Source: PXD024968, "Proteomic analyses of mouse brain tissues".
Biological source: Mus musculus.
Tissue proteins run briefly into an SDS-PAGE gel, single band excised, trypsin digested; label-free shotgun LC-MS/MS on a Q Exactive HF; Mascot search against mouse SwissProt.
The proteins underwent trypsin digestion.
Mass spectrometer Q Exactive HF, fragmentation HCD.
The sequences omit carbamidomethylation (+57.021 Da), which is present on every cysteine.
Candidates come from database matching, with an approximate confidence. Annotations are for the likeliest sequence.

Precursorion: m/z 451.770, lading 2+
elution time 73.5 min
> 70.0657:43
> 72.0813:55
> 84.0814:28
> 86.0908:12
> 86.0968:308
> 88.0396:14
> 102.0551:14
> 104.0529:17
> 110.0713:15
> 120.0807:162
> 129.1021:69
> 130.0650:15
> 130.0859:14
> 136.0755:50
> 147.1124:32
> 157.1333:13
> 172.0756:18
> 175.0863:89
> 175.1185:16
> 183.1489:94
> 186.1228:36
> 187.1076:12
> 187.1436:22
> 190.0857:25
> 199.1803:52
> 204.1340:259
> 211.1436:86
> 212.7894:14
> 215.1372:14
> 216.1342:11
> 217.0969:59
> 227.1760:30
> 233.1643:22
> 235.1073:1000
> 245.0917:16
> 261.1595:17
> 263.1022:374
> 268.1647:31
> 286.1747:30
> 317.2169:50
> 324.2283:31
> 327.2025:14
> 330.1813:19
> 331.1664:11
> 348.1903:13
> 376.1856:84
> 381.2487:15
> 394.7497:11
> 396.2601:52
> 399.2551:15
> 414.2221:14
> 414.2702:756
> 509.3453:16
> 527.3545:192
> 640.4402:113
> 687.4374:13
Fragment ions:
ion	m/z
y1	147.1124
y2	204.1340
y3	317.2169
y4	414.2702
y5	527.3545
y6	640.4402
b2	263.1022
b3	376.1856
y1-H2O	129.1021
y1-NH3	130.0859
y2-H2O	186.1228
y2-NH3	187.1076
y4-H2O	396.2601
b2-H2O	245.0917
a1	88.0396
a2	235.1073
a3	348.1903
internal IP-CO	183.1489
internal LI-CO	199.1803
internal IP	211.1436
internal LI	227.1760
internal FL-CO	233.1643
internal FL	261.1595
internal PIG	268.1647
internal LIP	324.2283
internal IPIG	381.2487
immonium P	70.0657
immonium K-NH3	84.0814
immonium L/I	86.0968
immonium F	120.0807
Top hit: DFLIPIGK (confidence 0.99)
Formula: C44H71N9O11 | Calculated monoisotopic mass: 901.5273 Da | Bonds covered: 6 of 7 | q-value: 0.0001 | Protein's organism: Mus musculus